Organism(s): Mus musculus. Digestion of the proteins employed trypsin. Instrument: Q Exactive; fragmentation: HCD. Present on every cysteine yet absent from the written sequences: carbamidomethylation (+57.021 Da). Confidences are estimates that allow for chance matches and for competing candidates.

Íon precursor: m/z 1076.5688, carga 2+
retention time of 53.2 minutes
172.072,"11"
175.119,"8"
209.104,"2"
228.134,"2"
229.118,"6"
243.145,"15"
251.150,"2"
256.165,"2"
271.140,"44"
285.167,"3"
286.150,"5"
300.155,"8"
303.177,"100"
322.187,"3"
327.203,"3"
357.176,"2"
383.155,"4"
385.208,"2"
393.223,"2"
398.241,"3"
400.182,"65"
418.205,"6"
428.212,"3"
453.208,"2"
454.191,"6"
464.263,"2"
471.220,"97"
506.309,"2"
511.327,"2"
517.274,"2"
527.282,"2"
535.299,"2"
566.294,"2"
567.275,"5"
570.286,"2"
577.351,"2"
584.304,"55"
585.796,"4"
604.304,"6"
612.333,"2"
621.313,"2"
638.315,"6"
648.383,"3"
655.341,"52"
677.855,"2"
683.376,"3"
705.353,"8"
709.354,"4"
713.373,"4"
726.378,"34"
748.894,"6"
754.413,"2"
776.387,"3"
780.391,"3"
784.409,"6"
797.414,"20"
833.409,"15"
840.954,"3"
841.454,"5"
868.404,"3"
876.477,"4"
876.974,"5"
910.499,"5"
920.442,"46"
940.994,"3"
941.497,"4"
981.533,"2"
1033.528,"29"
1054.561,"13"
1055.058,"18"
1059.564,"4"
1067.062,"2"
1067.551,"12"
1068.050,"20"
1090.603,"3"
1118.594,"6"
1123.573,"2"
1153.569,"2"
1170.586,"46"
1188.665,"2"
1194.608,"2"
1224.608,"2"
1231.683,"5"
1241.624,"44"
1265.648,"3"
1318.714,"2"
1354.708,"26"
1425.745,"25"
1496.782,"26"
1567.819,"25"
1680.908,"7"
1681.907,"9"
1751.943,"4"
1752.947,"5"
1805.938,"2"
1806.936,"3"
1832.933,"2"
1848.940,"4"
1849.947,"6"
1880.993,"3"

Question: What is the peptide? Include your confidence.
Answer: GDVEALAAALAHISGATSVDQR
P(correct): 90%

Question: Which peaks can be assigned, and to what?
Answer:
m/z 175.119: y1
m/z 303.177: y2
m/z 418.205: y3
m/z 517.274: y4
m/z 604.304: y5
m/z 705.353: y6
m/z 776.387: y7
m/z 833.409: y8
m/z 920.442: y9
m/z 1033.528: y10
m/z 1170.586: y11
m/z 585.796: y11²⁺
m/z 1241.624: y12
m/z 621.313: y12²⁺
m/z 1354.708: y13
m/z 677.855: y13²⁺
m/z 1425.745: y14
m/z 713.373: y14²⁺
m/z 1496.782: y15
m/z 748.894: y15²⁺
m/z 1567.819: y16
m/z 784.409: y16²⁺
m/z 1680.908: y17
m/z 840.954: y17²⁺
m/z 1751.943: y18
m/z 876.477: y18²⁺
m/z 1880.993: y19
m/z 940.994: y19²⁺
m/z 285.167: y2-H2O
m/z 286.150: y2-NH3
m/z 1153.569: y11-NH3
m/z 981.533: y20-H2O²⁺
m/z 383.155: b4-H2O
m/z 454.191: b5-H2O
m/z 567.275: b6-H2O
m/z 638.315: b7-H2O
m/z 709.354: b8-H2O
m/z 780.391: b9-H2O
m/z 1067.551: p-H2O²⁺
m/z 1068.050: p-NH3²⁺
m/z 209.104: internal AH
m/z 229.118: internal VE
m/z 251.150: internal HI
m/z 256.165: internal ALA
m/z 300.155: internal VEA
m/z 322.187: internal LAH
m/z 327.203: internal ALAA
m/z 385.208: internal EALA
m/z 393.223: internal ALAH
m/z 841.454: y17²⁺ M+1
m/z 876.974: y18²⁺ M+1
m/z 941.497: y19²⁺ M+1
m/z 1681.907: y17 M+1
m/z 1752.947: y18 M+1

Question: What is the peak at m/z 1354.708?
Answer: m/z 1354.708 corresponds to y13, i.e. the last 13 residues (LAHISGATSVDQR), charge 1+.

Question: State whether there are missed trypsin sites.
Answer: No site was missed.

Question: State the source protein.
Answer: Nucleolar RNA helicase 2 (Ddx21, Q3ULC7), residues 678 to 699.